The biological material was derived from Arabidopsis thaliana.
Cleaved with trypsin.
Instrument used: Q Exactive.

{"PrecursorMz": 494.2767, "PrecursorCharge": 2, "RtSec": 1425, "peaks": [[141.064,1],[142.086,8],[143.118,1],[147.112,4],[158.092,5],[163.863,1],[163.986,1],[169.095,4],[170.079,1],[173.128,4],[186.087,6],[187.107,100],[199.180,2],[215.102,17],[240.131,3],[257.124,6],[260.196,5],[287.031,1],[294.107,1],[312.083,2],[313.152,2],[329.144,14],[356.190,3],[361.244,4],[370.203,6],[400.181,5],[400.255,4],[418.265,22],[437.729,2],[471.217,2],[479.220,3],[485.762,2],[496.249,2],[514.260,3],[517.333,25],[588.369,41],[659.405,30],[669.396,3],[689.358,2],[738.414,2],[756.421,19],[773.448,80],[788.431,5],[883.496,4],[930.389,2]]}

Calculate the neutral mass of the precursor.
The expression (m/z − 1.00728) × 2 evaluates to 986.539 Da.

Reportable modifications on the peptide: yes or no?
Modifications to report: none.

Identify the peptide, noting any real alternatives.
DVNAAVGTIK - 99%

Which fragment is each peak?
147.11 (y1), 260.20 (y2), 361.24 (y3), 418.27 (y4), 517.33 (y5), 588.37 (y6), 659.41 (y7), 773.45 (y8), 215.10 (b2), 329.14 (b3), 400.18 (b4), 471.22 (b5), 400.26 (y4-H2O), 756.42 (y8-NH3), 187.11 (a2), 485.76 (prec-NH3 2+), 158.09 (internal NA-CO), 186.09 (internal NA), 257.12 (internal NAA), 356.19 (internal VNAA)

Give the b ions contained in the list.
b2, b3, b4 and b5.

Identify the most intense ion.
The annotation at m/z 187.107 is a2, which stands for the first 2 residues (DV), charge 1+, minus CO.

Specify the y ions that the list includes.
y1, y2, y3, y4, y5, y6, y7 and y8.

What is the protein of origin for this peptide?
Tubulin alpha-2 chain (TUBA2, B9DGT7), residues 327 to 336 (other genes whose proteins hold it: 6).